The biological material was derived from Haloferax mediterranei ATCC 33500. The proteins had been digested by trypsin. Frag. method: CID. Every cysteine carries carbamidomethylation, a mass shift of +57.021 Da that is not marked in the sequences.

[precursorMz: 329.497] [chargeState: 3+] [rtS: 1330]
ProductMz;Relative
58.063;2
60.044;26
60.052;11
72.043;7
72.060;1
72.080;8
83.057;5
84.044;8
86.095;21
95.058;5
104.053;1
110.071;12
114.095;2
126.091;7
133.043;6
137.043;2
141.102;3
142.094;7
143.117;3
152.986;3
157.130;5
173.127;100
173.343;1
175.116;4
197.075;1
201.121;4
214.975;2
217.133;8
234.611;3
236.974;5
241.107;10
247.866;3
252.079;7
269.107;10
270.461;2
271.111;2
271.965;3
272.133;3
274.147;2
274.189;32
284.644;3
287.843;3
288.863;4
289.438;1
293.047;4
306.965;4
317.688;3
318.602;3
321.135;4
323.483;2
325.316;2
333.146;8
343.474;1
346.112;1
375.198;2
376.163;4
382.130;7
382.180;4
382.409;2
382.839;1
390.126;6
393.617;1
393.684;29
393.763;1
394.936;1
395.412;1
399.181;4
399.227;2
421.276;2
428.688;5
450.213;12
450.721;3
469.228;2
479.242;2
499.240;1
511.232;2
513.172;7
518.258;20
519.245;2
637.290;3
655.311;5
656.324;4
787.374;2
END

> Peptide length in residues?
Residues: 8.

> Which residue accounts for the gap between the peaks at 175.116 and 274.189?
The separation is 99.073, consistent with valine (V) at residue mass 99.068.

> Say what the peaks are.
175.116 (y_1 +R), 274.189 (y_2 +V), 518.258 (y_4 +ED), 655.311 (y_5 +H), 393.684 (y_6²⁺ +M), 201.121 (b_2 +SL), 469.228 (b_4 +MH), 60.044 (a_1), 173.127 (a_2), 269.107 (internal MH), 511.232 (internal LMHE), 72.080 (immonium V), 84.044 (immonium E-H2O), 86.095 (immonium L/I), 104.053 (immonium M), 110.071 (immonium H)

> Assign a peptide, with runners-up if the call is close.
SLMHEDVR
Certainty: highly likely, 90%
Other contenders: nothing close

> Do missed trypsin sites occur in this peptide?
Zero.

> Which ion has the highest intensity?
The annotation at m/z 173.127 is a_2, which stands for the first 2 residues (SL), charge 1+, minus CO.

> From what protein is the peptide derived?
PTS fructose transporter subunit IIA (ptsA, I3R4V9), residues 126 to 133.

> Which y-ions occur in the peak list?
y1, y2, y4, y5 and y6.